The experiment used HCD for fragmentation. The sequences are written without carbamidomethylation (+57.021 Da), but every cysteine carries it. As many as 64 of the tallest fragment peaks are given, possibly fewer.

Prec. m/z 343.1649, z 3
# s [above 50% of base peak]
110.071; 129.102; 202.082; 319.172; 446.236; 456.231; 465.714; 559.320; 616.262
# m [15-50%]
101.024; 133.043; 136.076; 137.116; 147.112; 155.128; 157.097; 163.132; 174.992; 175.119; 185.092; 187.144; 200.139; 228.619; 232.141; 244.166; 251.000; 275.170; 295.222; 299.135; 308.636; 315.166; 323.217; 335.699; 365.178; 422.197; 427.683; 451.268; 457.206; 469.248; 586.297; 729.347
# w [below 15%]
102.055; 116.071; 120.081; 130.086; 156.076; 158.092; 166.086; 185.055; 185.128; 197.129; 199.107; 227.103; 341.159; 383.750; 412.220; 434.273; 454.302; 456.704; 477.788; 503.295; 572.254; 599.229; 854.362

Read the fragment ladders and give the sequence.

Converting the precursor at m/z 343.1649 (3+) to neutral mass gives 1026.473 Da.

With water plus a proton (19.018) as the starting point, the y ladder from the C-terminus reads:
y1 175.119: +156.101 = R
y2 232.141: +57.022 = G
y3 319.172: +87.031 = S
y4 456.231: +137.059 = H
y5 616.262: +160.031 = C(+57.02)
y6 729.347: +113.085 = L/I
MH+ exceeds the last y ion by 298.13, corresponding to residues left unassigned

Reading the b ions from the N-terminus, with a proton (1.007) as the start:
b2 185.092: +184.085 = a mass that would fit P + S
b3 299.135: +114.043 = N
b4 412.220: +113.085 = L/I
b5 572.254: +160.034 = C(+57.02)

The steps fix [184.085]NLCHSGR, where a mass stands for residues that they leave open. L stands for leucine or isoleucine, which have the same mass.

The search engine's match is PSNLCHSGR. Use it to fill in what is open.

- PS: calculated 184.085, observed 184.085
Whole peptide: calculated 1026.467 Da, measured 1026.473.

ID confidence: firm, 99%
Peak identities:
110.07: H immonium
133.04: C(cam) immonium
157.10: a2
158.09: y1-NH3
175.12: y1
185.09: b2
202.08: int(SN)
228.62: y4++
232.14: y2
299.14: b3
308.64: y5++
315.17: int(SNL)
319.17: y3
365.18: y6++
412.22: b4
422.20: y7++
456.23: y4
456.70: y8-H2O++
465.71: y8++
572.25: b5
599.23: y5-NH3
616.26: y5
729.35: y6